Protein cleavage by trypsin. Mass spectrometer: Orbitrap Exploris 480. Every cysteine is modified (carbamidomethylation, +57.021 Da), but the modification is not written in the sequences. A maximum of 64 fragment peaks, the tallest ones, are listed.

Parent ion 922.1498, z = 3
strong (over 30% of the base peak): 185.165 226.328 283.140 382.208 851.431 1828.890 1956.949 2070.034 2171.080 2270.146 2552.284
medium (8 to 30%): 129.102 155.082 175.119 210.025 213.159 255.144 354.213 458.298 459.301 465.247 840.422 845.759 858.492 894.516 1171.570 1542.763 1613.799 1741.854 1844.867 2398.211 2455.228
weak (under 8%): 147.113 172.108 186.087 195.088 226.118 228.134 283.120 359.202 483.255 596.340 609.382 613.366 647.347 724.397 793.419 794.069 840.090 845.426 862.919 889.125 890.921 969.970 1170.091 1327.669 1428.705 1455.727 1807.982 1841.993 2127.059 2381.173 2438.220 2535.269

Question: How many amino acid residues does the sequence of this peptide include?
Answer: Residues: 26.

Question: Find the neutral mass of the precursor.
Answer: By the relation M = (m/z − 1.00728) × 3, M is 2763.428 Da.

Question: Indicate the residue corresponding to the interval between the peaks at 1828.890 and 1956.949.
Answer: Observed 128.059, residue mass 128.059, matched to glutamine (Q).

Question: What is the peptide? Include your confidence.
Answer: {"VLPGQVTLQSQASQRPSNPEAATTQR": "99%"}

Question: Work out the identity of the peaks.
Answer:
* 155.082 = PG internal
* 175.119 = y1
* 185.165 = a2
* 186.087 = GQ internal
* 213.159 = b2
* 228.134 = QV internal
* 283.140 = PGQ internal
* 382.208 = PGQV internal
* 483.255 = PGQVT internal
* 596.340 = PGQVTL internal
* 647.347 = y6
* 851.431 = y24^3
* 862.919 = y16-NH3^2
* 889.125 = y25^3
* 969.970 = y18-H2O^2
* 1171.570 = y11
* 1327.669 = y12
* 1455.727 = y13
* 1542.763 = y14
* 1613.799 = y15
* 1741.854 = y16
* 1828.890 = y17
* 1956.949 = y18
* 2070.034 = y19
* 2171.080 = y20
* 2270.146 = y21
* 2381.173 = y22-NH3
* 2398.211 = y22
* 2438.220 = y23-NH3
* 2455.228 = y23
* 2535.269 = y24-NH3
* 2552.284 = y24